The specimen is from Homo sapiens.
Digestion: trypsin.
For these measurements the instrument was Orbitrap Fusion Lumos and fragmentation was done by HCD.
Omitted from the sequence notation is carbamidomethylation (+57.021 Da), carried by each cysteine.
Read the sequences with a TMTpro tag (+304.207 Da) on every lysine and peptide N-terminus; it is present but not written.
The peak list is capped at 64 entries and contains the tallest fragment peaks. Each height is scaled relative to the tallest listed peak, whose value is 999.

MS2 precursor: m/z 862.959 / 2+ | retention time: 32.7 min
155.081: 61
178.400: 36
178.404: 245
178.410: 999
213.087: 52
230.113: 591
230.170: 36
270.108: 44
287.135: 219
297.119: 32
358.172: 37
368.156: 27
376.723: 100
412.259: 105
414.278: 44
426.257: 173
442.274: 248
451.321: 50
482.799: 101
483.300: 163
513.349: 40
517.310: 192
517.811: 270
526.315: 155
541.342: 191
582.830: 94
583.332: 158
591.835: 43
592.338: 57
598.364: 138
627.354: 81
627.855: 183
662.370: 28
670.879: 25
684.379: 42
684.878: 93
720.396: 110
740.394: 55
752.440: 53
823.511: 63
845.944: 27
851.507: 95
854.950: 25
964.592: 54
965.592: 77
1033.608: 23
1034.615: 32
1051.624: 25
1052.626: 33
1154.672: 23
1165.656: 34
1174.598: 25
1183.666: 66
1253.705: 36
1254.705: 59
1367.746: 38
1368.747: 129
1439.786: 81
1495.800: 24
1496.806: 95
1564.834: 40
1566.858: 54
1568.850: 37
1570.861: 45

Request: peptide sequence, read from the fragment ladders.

A neutral mass of 1723.903 Da follows from the precursor at m/z 862.959 with charge 2+.

The y ions, taken from the C-terminus, build up from water plus a proton (19.018):
y2 230.113: +211.095 = possibly N + P (order not shown)
y3 287.135: +57.022 = G
y4 358.172: +71.037 = A
Remainder from the last y ion to MH+: 1366.74 = an unresolved gap

b series | from N-terminus | start H+ (1.007):
b1 442.274: +441.267 = H with the terminal +304.21
b2 541.342: +99.068 = V
b3 598.364: +57.022 = G
b5 752.440: +154.076 = possibly G + P (order not shown)
b6 851.507: +99.067 = V
b7 964.592: +113.085 = L/I
b8 1051.624: +87.032 = S
b10 1253.705: +202.081 = possibly A + M, or T + T (order not shown)
b11 1367.746: +114.041 = N
b ion 1495.800: +128.054 = possibly Q, or A + G (order not shown)
Subtracting water and the last b ion from MH+: 211.10 = possibly N + P (order not shown)

These singly charged ions give only part of the sequence: HVG{154.076}VLS{202.081}NAG{211.095}. Read L as L or I.

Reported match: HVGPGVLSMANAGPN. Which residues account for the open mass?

Gap 154.076 -> PG (154.074)
Gap 202.081 -> MA (202.078)
Gap 211.095 -> PN (211.096)
Whole peptide: calculated 1723.900 Da, measured 1723.903.

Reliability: 99%
Fragment ions: 230.113 is y2 +PN | 287.135 is y3 +G | 358.172 is y4 +A | 442.274 is b1 +H | 541.342 is b2 +V | 598.364 is b3 +G | 752.440 is b5 +PG | 851.507 is b6 +V | 964.592 is b7 +L | 482.799 is b7^2 | 1051.624 is b8 +S | 526.315 is b8^2 | 591.835 is b9^2 +M | 1253.705 is b10 +A | 627.354 is b10^2 | 1367.746 is b11 +N | 684.379 is b11^2 | 1495.800 is b13 +AG | 213.087 is y2-17 | 270.108 is y3-17 | 1033.608 is b8-18 | 517.310 is b8-18^2 | 582.830 is b9-18^2 | 414.278 is a1 | 513.349 is a2 | 823.511 is a6 | 155.081 is internal GP | 592.338 is b9^2 13C